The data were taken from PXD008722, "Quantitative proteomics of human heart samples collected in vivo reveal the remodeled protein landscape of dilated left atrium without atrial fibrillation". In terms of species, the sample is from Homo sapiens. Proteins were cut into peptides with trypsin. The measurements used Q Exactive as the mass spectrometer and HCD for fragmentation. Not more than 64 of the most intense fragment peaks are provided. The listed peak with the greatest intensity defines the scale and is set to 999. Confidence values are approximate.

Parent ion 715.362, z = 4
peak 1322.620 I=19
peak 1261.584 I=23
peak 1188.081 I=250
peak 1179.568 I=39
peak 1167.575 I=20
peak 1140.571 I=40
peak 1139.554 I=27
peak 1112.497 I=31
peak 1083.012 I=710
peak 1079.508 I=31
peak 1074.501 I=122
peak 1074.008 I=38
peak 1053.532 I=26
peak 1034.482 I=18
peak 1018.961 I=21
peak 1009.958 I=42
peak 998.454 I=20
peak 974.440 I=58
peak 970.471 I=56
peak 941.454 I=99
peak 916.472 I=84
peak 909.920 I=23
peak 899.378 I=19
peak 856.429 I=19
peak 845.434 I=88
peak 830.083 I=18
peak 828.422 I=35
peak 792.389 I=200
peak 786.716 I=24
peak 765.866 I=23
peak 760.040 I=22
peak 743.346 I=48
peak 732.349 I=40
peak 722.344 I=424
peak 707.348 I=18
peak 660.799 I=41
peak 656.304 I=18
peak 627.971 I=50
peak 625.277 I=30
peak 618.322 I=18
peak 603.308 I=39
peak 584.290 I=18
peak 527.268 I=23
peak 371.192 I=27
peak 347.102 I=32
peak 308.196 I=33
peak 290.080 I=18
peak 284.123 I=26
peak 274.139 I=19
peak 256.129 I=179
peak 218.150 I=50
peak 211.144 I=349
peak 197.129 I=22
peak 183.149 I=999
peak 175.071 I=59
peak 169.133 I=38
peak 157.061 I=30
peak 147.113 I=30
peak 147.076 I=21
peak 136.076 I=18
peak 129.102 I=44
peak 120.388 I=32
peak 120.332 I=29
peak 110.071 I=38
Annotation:
mz,ion
110.07,immonium H
129.10,y1-H2O
147.08,a2
147.11,y1
157.06,b2-H2O
169.13,int VP-CO
175.07,b2
183.15,int PI-CO
197.13,int VP
211.14,int PI
218.15,y2
256.13,b3-H2O
274.14,b3
284.12,int PAD
308.20,int PIP
371.19,b4
527.27,y9(2+)
584.29,y10(2+)
603.31,y5
627.97,y16(3+)
722.34,y19(3+)
732.35,y6
760.04,y20(3+)
792.39,y21(3+)
830.08,y22(3+)
845.43,y7
916.47,y8
941.45,y16(2+)
1034.48,y18(2+)
1053.53,y9
1074.01,y19-H2O(2+)
1074.50,y19-NH3(2+)
1083.01,y19(2+)
1139.55,y20(2+)
1167.58,y10
1179.57,y21-NH3(2+)
1188.08,y21(2+)
ID: SSVPIPIPADTRDNEVNHALEQQEAK, near certain
PTMs: none
Monoisotopic mass: 2857.4206 Da
Matched intensity: 85%
Cleavages seen: 16 of 25
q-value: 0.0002
From protein: Myopalladin (MYPN, Q86TC9)
Organism: Homo sapiens
Precursor neutral mass: 2857.419 Da